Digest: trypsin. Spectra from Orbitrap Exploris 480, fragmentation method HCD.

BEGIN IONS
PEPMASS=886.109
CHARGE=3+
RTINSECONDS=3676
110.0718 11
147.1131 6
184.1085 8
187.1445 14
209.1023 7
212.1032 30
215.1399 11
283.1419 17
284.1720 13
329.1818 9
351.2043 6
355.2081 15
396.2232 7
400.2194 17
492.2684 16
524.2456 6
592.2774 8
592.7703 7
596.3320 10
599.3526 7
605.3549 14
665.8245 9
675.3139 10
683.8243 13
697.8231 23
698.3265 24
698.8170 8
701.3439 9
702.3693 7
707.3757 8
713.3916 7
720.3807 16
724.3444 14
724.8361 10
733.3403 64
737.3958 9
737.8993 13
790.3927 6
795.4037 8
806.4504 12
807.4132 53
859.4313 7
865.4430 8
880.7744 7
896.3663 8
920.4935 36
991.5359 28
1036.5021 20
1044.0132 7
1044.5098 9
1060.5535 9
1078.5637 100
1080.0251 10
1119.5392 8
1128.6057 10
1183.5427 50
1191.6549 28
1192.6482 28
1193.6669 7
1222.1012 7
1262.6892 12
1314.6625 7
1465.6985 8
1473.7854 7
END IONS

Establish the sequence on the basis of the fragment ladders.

The precursor ion at m/z 886.109 carries charge 3+, so its neutral mass is 2655.305 Da.

y-ion ladder, read starting at the C-terminus, from H2O plus a proton (19.018):
y1 147.1131: +128.0953 = K
y2 284.1720: +137.0589 = H
y3 355.2081: +71.0361 = A
y4 492.2684: +137.0603 = H
y5 605.3549: +113.0865 = L/I
y6 720.3807: +115.0258 = D
y7 807.4132: +87.0325 = S
y8 920.4935: +113.0803 = L/I
y9 991.5359: +71.0424 = A
y10 1078.5637: +87.0278 = S
y11 1191.6549: +113.0912 = L/I
y12 1262.6892: +71.0343 = A
y14 1473.7854: +211.0962 = perhaps N + P (order unknown)
Between the last y ion and the whole peptide (MH+): 1182.53 = an open gap

In the b series, reading runs from the N-terminus and begins at a proton (1.007):
b2 215.1399: +214.1326 = perhaps L/I + T (order unknown)
b3 329.1818: +114.0419 = N
b4 400.2194: +71.0376 = A
b ion 707.3757: +307.1563 = an open gap
b ion 806.4504: +99.0747 = V
b ion 1036.5021: +230.0517 = possibly D + D
b ion 1183.5427: +147.0406 = M(+15.99)

Reading, N- to C-terminus: [gap 214.1326]NA[gap 307.1563]V[gap 230.0517]M[Oxidation][gap 211.0962]ALSALSDLHAHK (unresolved stretches are given as masses). Mass does not tell L from I, so L stands for either.

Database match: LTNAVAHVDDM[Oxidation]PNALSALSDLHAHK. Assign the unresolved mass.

LT accounts for the 214.1326 gap (calc. 214.132).
VAH accounts for the 307.1563 gap (calc. 307.164).
DD accounts for the 230.0517 gap (calc. 230.054).
PN accounts for the 211.0962 gap (calc. 211.096).
The whole peptide comes to 2655.307 Da, against 2655.305 measured.

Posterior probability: 99%
Peaks accounted for: y1 +K = 147.11, y2 +H = 284.17, y3 +A = 355.21, y4 +H = 492.27, y5 +L = 605.35, y6 +D = 720.38, y7 +S = 807.41, y8 +L = 920.49, y9 +A = 991.54, y10 +S = 1078.56, y11 +L = 1191.65, y11²⁺ = 596.33, y12 +A = 1262.69, y14 +PN = 1473.79, y14²⁺ = 737.40, y19²⁺ = 1044.01, b2 +LT = 215.14, b3 +N = 329.18, b4 +A = 400.22, b7 +VAH = 707.38, b8 +V = 806.45, b10 +DD = 1036.50, b11 +M[Oxidation] = 1183.54, b11²⁺ = 592.28, b13²⁺ +PN = 697.82, b14²⁺ +A = 733.34, y6-H2O = 702.37, y7-NH3 = 790.39, y10-H2O = 1060.55, y16-H2O²⁺ = 859.43, b11-CH4SO = 1119.54, b14-H2O²⁺ = 724.34, b14-NH3²⁺ = 724.84, a2 = 187.14, int(PN-CO) = 184.11, int(AH) = 209.10, int(PN) = 212.10, int(PNA) = 283.14, int(PNAL) = 396.22, imm. H = 110.07, b13²⁺ isotope = 698.33, y14²⁺ isotope = 737.90, y19²⁺ isotope = 1044.51, y11 isotope = 1192.65